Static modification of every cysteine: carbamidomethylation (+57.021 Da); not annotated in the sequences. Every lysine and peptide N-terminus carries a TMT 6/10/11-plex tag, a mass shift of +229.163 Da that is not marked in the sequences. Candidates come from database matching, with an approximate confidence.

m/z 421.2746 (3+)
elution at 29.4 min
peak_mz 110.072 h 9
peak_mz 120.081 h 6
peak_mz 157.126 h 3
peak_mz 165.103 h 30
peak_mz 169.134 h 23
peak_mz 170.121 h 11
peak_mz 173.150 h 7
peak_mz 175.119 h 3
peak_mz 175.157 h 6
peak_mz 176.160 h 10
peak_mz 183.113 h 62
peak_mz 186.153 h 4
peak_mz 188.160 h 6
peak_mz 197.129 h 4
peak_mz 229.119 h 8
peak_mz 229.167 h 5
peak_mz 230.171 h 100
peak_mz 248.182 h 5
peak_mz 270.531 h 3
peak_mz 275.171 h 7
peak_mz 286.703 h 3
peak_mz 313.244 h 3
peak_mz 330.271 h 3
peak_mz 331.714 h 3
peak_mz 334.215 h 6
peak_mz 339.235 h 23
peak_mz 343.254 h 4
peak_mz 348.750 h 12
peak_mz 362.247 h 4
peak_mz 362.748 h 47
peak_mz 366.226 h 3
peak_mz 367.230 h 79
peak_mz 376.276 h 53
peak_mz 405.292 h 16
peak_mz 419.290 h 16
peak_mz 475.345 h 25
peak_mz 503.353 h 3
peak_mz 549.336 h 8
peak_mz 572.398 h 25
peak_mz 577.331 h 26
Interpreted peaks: y1 = 376.28, y2 = 475.35, y3 = 572.40, y3²⁺ = 286.70, y4³⁺ = 229.17, b1 = 343.25, intact tag = 230.17
Assignment: LM[Oxidation]SLPVK (good)
Modified residues: oxidation on M2 | Calculated mass: 1260.7881 Da | Cleavages seen: 5 of 6 | From protein: Histone-lysine N-methyltransferase SETD2 (Setd2, E9Q5F9) | Residues: 759-765 | Organism: Mus musculus | Measured neutral mass: 1260.802 Da

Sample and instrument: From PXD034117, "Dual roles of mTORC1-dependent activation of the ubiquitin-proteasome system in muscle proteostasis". Taxonomy: Mus musculus. The protease here was trypsin. Measured on Q Exactive HF.